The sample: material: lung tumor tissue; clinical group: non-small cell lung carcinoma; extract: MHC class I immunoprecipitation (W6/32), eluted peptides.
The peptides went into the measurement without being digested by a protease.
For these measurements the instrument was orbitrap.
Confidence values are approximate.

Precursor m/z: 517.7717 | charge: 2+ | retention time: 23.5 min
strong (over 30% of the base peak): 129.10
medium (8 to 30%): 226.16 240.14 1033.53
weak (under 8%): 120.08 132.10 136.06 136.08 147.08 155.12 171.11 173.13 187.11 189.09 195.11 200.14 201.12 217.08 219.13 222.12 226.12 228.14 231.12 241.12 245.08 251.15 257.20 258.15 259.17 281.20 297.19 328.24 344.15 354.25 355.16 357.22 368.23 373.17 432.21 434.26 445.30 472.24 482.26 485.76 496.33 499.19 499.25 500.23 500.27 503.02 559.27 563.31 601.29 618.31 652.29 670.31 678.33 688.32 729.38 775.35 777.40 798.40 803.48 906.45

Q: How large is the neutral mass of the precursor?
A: (m/z − 1.00728) × 2 = 1033.529 Da.

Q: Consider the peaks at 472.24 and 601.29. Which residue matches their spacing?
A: The gap comes to 129.05. The residue that fits is glutamate (E), residue mass 129.04.

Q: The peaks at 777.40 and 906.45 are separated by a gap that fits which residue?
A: The interval measures 129.05 and matches glutamate (E), residue mass 129.04.

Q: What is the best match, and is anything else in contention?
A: KEVDEKSSL
Match confidence: 0.99

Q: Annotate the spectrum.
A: 132.10 y1 +L, 219.13 y2 +S, 434.26 y4 +KS, 563.31 y5 +E, 678.33 y6 +D, 777.40 y7 +V, 906.45 y8 +E, 258.15 b2 +KE, 357.22 b3 +V, 472.24 b4 +D, 601.29 b5 +E, 729.38 b6 +K, 201.12 y2-18, 240.14 b2-18, 241.12 b2-17, 798.40 b7-18

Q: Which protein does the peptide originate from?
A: Nesprin-2 (SYNE2, Q8WXH0), residues 4996 to 5004.

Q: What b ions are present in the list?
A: b2, b3, b4, b5 and b6.

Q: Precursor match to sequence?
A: Referenced to the computed m/z of 517.7719, the error is -0.3 ppm.

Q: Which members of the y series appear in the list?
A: y1, y2, y4, y5, y6, y7 and y8.